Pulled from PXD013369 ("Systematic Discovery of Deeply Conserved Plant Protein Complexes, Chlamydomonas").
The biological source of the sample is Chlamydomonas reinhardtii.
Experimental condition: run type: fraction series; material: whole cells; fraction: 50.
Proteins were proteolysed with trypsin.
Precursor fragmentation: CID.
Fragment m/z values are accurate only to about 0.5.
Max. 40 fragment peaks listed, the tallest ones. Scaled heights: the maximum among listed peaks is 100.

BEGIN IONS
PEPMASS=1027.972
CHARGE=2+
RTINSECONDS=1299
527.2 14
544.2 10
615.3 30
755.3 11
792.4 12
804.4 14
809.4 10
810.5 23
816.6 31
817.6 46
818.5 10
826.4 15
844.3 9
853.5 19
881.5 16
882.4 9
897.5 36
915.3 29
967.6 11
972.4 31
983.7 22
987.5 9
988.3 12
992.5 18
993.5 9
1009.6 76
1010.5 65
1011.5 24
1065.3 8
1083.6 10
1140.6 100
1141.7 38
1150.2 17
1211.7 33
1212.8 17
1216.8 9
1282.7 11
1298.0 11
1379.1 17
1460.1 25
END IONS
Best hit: TGAAATGGDAAAPAPAADGAEGER, uncertain
Marked peaks:
y8	804.4
y10	972.4
y12	1140.6
y13	1211.7
y14	1282.7
b11	844.3
b12	915.3
b14	1083.6
y5-NH3	544.2
b10-H2O	755.3
b11-H2O	826.4
b12-H2O	897.5
y12 isotope	1141.7
y13 isotope	1212.8